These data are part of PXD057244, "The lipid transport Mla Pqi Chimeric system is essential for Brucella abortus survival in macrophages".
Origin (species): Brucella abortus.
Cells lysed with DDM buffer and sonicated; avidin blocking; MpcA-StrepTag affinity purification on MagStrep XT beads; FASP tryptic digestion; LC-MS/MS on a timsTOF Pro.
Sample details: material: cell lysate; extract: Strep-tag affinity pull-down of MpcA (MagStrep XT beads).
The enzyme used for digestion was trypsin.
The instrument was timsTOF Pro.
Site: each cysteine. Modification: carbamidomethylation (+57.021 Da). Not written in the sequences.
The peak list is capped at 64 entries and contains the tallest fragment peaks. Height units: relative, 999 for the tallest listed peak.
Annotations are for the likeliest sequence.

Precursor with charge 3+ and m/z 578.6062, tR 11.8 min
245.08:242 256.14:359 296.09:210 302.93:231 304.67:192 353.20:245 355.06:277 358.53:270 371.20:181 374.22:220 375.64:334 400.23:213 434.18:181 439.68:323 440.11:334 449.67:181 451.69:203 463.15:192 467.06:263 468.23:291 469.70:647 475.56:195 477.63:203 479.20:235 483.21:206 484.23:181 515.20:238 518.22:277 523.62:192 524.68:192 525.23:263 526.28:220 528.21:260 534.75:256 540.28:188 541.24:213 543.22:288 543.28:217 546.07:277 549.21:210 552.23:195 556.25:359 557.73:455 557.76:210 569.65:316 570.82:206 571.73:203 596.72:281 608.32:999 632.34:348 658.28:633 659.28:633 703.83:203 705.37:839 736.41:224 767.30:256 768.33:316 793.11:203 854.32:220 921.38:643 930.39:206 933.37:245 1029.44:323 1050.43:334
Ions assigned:
374.22: y3+ +AQR
256.14: y4++ +H
608.32: y5+ +P
304.67: y5++
705.37: y6+ +P
353.20: y6++
767.30: b7+
1029.44: b9+ +YV
375.64: b7-NH3++
Likeliest peptide: ADEHQGEYVPPHAQR [good]
Modifications: none | Elemental formula: C74H108N24O25 | Error: +2.9 ppm | Intensity explained: 20% | Cleavages seen: 5 of 14 | Neutral mass: 1732.797 Da | Order not fixed by the main ion series: A1-E7, Y8-V9, A13-R15